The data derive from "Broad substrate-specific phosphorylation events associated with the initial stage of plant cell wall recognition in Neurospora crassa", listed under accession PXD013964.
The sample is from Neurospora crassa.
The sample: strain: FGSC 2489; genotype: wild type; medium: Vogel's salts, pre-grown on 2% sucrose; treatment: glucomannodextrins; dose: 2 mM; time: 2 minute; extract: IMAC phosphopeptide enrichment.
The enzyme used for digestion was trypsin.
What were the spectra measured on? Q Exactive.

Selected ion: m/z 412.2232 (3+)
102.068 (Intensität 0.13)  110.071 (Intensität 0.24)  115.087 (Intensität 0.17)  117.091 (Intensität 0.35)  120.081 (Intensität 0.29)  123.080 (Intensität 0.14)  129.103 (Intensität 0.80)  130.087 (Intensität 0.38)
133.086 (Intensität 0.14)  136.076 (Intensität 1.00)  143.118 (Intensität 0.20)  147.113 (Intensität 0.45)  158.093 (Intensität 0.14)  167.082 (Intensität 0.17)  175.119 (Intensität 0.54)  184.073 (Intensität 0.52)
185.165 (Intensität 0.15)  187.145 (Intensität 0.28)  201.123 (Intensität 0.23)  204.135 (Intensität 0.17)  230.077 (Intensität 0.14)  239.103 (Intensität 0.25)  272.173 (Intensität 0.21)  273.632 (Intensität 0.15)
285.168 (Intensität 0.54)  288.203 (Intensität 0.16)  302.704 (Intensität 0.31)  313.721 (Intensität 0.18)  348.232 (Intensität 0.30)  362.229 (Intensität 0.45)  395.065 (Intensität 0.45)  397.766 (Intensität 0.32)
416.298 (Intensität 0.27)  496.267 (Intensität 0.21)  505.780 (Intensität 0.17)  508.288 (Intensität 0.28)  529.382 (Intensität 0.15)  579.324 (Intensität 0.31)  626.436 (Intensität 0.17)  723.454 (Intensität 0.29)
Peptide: NDLVS[+79.9663]PLLRK (confidence 99%)
PTMs: phosphorylation on S5
Theoretical neutral mass: 1233.6482 Da
Mass error: -0.4 ppm
Matched intensity: 27%
Bonds covered: 5 of 9
Taxon: Neurospora crassa
Peak annotations: 129.10 y1-H2O | 130.09 y1-NH3 | 147.11 y1 | 230.08 b2 | 313.72 y5++ | 348.23 y6-H3PO4++ | 397.77 y7-H3PO4++ | 416.30 y3 | 529.38 y4 | 626.44 y5